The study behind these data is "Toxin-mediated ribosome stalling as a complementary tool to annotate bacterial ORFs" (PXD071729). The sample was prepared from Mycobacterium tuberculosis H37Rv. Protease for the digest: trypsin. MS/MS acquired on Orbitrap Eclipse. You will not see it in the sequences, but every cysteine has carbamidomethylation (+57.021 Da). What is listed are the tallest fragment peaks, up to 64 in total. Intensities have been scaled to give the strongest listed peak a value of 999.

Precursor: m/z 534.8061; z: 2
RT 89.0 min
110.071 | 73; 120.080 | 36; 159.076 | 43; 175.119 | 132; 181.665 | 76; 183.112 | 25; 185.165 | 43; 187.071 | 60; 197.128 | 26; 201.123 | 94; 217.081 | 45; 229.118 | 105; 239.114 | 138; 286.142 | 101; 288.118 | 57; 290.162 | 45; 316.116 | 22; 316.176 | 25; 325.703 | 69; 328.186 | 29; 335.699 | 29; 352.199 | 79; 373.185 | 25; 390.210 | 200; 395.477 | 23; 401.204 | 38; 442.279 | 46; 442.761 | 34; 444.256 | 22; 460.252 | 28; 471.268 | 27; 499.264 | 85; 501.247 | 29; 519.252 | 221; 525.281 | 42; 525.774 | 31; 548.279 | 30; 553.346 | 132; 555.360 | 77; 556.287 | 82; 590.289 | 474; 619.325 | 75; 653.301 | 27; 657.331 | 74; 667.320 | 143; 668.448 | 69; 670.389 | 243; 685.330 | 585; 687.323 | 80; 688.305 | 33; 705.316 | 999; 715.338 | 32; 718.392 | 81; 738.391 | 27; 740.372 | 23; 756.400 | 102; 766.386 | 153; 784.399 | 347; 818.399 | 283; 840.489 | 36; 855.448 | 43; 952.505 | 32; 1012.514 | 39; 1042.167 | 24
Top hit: DLGIPLEVGR, 45% or DLGIPIEVGR, 45%
I/L variants: identical fragment masses.
Observed mass: 1067.598 Da
What each peak is, taking the likeliest candidate:
175.12,y1
460.25,y4
670.39,y6
335.70,y6++
840.49,y8
229.12,b2
286.14,b3
738.39,b7
201.12,a2
Probably co-isolated: HTIFGEVIDAESQR/3 at m/z 534.60, with b2 239.11, b3 352.20, y3 390.21, b4 499.26, y4 519.25, b5 556.29, y5 590.29, b6 685.33, y6 705.32, b7 784.40, y7 818.40, b9 1012.51